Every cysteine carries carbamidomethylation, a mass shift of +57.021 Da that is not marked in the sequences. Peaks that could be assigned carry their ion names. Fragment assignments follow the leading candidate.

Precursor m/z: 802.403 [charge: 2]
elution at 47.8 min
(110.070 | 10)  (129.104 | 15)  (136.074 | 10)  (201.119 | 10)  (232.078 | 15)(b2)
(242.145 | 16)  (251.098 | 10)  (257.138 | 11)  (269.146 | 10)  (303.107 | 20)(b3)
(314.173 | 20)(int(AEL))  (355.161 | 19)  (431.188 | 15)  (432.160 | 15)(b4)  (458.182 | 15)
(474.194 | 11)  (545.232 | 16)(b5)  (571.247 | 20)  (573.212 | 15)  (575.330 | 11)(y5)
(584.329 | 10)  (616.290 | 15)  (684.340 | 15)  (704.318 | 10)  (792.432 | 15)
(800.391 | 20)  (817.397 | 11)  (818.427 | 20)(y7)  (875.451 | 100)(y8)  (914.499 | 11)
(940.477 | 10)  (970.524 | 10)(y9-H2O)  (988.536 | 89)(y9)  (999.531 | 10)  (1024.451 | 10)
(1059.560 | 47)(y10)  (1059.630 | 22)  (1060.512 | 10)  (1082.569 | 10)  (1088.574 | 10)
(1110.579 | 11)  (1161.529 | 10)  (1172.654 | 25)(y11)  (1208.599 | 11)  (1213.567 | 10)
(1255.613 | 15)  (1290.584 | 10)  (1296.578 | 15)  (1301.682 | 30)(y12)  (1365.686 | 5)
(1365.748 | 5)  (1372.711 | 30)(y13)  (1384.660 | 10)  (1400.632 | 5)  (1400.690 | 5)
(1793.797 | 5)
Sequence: ACAELALGQDSEVLK
Posterior probability: 0.99
Formula: C67H114N18O25S | Explained intensity: 48% | Bond coverage: 8 of 14 | Order not shown by the fragments: A1-C2, Q9-D10, S11-K15

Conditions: The biological material was derived from Cyprinus carpio. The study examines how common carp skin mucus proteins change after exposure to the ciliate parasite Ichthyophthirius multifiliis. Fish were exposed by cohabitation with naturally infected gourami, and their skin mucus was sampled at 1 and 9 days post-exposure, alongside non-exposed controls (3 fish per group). Conditions of this sample: material: skin mucus; treatment: Ichthyophthirius multifiliis exposure by cohabitation; time: 9 days post-exposure; group: exposed 9 days. The proteins had been digested by trypsin. Instrument | TripleTOF 5600.